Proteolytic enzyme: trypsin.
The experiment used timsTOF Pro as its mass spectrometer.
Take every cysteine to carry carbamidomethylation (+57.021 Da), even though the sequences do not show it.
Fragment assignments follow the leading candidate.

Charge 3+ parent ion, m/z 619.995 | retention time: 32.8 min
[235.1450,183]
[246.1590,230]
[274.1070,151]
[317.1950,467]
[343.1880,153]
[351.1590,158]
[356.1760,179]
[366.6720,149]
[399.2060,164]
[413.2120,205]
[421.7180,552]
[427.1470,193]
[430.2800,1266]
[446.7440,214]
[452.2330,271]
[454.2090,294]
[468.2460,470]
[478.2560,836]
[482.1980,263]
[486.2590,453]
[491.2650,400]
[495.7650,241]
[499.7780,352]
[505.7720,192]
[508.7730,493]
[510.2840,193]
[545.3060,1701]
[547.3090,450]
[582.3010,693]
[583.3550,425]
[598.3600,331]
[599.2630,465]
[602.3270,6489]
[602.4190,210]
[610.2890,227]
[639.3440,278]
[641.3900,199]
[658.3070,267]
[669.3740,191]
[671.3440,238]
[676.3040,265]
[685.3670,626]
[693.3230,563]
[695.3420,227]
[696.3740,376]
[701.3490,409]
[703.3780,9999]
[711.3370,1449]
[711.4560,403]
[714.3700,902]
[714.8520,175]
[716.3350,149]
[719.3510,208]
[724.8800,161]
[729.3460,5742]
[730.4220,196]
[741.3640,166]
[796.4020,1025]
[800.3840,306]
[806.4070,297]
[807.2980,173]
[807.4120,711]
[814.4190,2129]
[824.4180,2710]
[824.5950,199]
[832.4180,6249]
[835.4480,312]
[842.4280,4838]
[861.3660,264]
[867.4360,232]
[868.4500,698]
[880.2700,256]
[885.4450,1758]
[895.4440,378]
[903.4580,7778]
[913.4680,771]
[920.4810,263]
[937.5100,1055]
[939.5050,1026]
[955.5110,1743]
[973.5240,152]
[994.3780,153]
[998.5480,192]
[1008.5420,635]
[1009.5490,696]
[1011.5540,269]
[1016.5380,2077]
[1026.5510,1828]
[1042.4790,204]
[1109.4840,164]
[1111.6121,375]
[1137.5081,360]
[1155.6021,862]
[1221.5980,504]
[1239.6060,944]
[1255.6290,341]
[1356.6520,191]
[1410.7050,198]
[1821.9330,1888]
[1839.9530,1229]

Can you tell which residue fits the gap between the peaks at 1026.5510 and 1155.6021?
Gap of 129.0511 observed, consistent with residue mass 129.0426 for glutamate (E).

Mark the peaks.
y7	703.3780
y9	903.4580
y6	602.3270
y8	832.4180
b6	729.3460
b7	842.4280
b7-18	824.4180
y8-18	814.4190
y10	1016.5380
b9	1026.5510
y9-18	885.4450
b8	955.5110
y5	545.3060
b6-18	711.3370
y4	430.2800
b8-18	937.5100
b11-17	1239.6060
b10	1155.6021
b8^2	478.2560
b9-18 isotope	1009.5490
b9-18	1008.5420
y7-18	685.3670
b7^2	421.7180
y10^2	508.7730
b4-18	468.2460
y3	317.1950
b4	486.2590
a6	701.3490
y11-18	1111.6121
y9^2	452.2330
y2	246.1590
b6-18^2	356.1760
b13^2	714.8520
y7-18^2	343.1880
TGD internal	274.1070

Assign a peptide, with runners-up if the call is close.
EDKLNELLAETGDIAAR
Confidence in the match: high

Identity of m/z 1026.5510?
Ion b9 is the peak at m/z 1026.5510: the first 9 residues (EDKLNELLA), charge 1+.

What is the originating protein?
Dynamin GTPase (L915_14329, W2KMW5), residues 661 to 677; number of other genes with the same peptide: 1.

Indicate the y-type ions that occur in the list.
y2, y3, y4, y5, y6, y7, y8, y9 and y10.